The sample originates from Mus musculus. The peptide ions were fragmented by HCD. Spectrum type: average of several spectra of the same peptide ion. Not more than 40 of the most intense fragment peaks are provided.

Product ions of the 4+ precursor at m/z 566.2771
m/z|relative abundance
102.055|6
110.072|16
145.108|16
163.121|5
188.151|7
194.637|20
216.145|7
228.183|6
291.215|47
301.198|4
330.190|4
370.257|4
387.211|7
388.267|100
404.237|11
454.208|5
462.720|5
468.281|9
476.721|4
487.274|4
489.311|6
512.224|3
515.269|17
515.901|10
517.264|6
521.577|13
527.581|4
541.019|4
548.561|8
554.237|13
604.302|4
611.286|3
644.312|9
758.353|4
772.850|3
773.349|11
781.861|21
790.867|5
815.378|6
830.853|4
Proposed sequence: (itraq4)-ANGQENGHVRS(ph)NGDLTPK(itraq4) - strong, 95%
PTMs: an iTRAQ 4-plex tag on the N-terminus, phosphorylation on S11 and an iTRAQ 4-plex tag on K18
Chemical formula: C84[13C]6H149N30[15N]2O34P
Cleavages seen: 13 of 17
From protein: MARCKS-related protein (Marcksl1, P28667)
Taxon: Mus musculus
Order not shown by the fragments: V9-R10, S11-D14
Assigned peaks: 102.055 (immonium E) | 110.072 (immonium H) | 145.108 (cleaved tag) | 188.151 (a1) | 194.637 (y2²⁺) | 216.145 (b1) | 291.215 (y1) | 330.190 (b2) | 370.257 (y2-H2O) | 387.211 (b3) | 388.267 (y2) | 476.721 (b8²⁺) | 487.274 (a4) | 489.311 (y3) | 515.269 (b4) | 554.237 (b14³⁺) | 604.302 (b10²⁺) | 644.312 (b5) | 758.353 (b6) | 781.861 (b14-H3PO4²⁺) | 815.378 (b7) | 830.853 (b14²⁺)